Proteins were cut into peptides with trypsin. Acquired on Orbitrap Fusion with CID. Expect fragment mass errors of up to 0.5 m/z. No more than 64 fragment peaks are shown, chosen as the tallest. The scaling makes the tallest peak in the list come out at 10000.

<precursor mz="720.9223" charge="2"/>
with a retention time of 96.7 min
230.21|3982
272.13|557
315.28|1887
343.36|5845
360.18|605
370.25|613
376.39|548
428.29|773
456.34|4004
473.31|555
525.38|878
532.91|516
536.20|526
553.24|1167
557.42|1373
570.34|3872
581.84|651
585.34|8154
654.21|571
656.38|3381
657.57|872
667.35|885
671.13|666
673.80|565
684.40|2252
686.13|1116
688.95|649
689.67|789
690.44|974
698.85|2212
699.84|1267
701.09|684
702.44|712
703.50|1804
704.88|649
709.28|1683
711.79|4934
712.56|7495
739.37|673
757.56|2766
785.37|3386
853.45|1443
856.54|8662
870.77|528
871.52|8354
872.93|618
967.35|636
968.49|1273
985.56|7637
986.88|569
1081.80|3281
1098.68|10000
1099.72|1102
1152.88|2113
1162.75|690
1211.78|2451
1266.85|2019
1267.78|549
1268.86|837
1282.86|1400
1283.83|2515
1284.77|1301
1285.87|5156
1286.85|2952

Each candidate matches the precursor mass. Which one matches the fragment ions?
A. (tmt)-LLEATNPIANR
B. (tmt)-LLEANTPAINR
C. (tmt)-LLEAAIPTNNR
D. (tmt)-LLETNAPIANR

Option: A; peptide: (tmt)-LLEATNPIANR. Matched b and y ion counts: 19 for A, 16 for B, 11 for C and 16 for D.

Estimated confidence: confident, 99%
Matched peaks: 272.13 -> y2-NH3; 315.28 -> a1; 343.36 -> b1; 360.18 -> y3; 428.29 -> a2; 456.34 -> b2; 473.31 -> y4; 557.42 -> a3; 570.34 -> y5; 585.34 -> b3; 656.38 -> b4; 657.57 -> b4 isotope; 667.35 -> y6-NH3; 684.40 -> y6; 711.79 -> p-H2O++; 739.37 -> b5-H2O; 757.56 -> b5; 785.37 -> y7; 853.45 -> b6-H2O; 856.54 -> y8; 871.52 -> b6; 968.49 -> b7 or y9-NH3; 985.56 -> y9; 1081.80 -> b8; 1098.68 -> y10; 1099.72 -> y10 isotope; 1152.88 -> b9; 1266.85 -> b10; 1267.78 -> b10 isotope